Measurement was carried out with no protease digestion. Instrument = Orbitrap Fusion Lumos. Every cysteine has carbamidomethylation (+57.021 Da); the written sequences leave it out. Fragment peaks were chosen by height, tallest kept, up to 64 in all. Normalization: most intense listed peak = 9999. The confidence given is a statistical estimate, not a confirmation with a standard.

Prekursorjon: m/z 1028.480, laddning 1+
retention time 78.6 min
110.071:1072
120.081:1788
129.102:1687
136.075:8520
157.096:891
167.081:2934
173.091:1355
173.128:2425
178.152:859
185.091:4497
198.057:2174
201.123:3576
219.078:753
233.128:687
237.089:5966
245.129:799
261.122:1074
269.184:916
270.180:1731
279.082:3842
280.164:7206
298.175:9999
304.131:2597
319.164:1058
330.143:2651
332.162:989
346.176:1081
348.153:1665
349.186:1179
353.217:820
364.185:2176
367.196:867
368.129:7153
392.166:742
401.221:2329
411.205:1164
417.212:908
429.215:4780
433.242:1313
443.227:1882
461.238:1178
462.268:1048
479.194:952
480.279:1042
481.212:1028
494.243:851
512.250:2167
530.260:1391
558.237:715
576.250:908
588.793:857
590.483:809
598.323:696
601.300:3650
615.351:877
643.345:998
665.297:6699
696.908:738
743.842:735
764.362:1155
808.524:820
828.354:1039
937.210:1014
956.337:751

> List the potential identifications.
SLYPSIMM[+15.9949]A
Confidence: high

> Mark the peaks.
136.075: imm(Y); 173.091: y2-CH4SO; 173.128: a2; 201.123: b2; 219.078: y2-H2O; 237.089: y2; 280.164: PSI-H2O internal; 298.175: PSI internal; 304.131: y3-CH4SO; 330.143: YPS-H2O internal; 332.162: SIM internal; 348.153: YPS internal; 364.185: b3; 368.129: y3; 392.166: IMM[+15.9949] internal; 417.212: y4-CH4SO; 429.215: PSIM internal; 433.242: a4; 443.227: b4-H2O; 461.238: b4; 479.194: SIMM[+15.9949] internal; 481.212: y4; 530.260: b5-H2O; 576.250: PSIMM[+15.9949] internal; 601.300: y6-CH4SO; 643.345: b6-H2O; 665.297: y6; 764.362: y7-CH4SO; 828.354: y7

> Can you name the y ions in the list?
y2, y3, y4, y6 and y7.

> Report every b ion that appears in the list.
b2, b3 and b4.

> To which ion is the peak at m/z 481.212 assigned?
m/z 481.212 = y4; the last 4 residues (IMMA), charge 1+.

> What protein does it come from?
DNA polymerase delta catalytic subunit (POLD1, P28340, Homo sapiens), residues 605 to 613.